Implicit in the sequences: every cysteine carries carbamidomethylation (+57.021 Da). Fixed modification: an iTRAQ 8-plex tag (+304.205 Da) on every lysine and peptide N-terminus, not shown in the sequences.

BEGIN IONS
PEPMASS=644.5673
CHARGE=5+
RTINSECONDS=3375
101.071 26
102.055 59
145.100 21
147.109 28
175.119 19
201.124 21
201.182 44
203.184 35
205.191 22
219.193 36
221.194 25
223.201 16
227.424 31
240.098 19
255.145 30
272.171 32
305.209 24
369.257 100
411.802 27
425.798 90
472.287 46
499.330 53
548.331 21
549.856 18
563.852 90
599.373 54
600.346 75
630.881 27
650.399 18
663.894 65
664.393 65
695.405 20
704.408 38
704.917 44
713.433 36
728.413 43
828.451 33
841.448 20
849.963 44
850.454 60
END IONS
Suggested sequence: KLFEAEEQDLFKDIQSLPR, confident, 99%
Modifications: only the fixed ones | Mass error: -3.5 ppm | Cleavages seen: 16 of 18 | Precursor neutral mass: 3217.800 Da | Order taken from the database: Q8-D9, S16-L17
Ion assignments: 101.071 [Imm-Q]; 102.055 [Imm-E]; 175.119 [y1]; 201.124 [int SL]; 255.145 [y2-NH3]; 272.171 [y2]; 305.209 [whole tag]; 369.257 [b1^2+]; 425.798 [b2^2+]; 472.287 [y4]; 499.330 [b3^2+]; 548.331 [int KD]; 563.852 [b4^2+]; 599.373 [b5^2+]; 600.346 [y5]; 630.881 [y8^2+]; 663.894 [b6^2+]; 664.393 [b6^2+ 13C]; 695.405 [y9-H2O^2+]; 704.408 [y9^2+]; 713.433 [y6]; 728.413 [b7^2+]; 828.451 [y7]; 841.448 [b9-NH3^2+]; 849.963 [b9^2+]

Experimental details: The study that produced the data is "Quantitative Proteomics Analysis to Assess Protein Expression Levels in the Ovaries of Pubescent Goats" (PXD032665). Species sampled: Capra hircus. Sample details: strain: Anhui white goat; material: ovary; itraq mix: prepubertal and pubertal ovaries. The proteins had been digested by trypsin. Spectrometer: Q Exactive HF.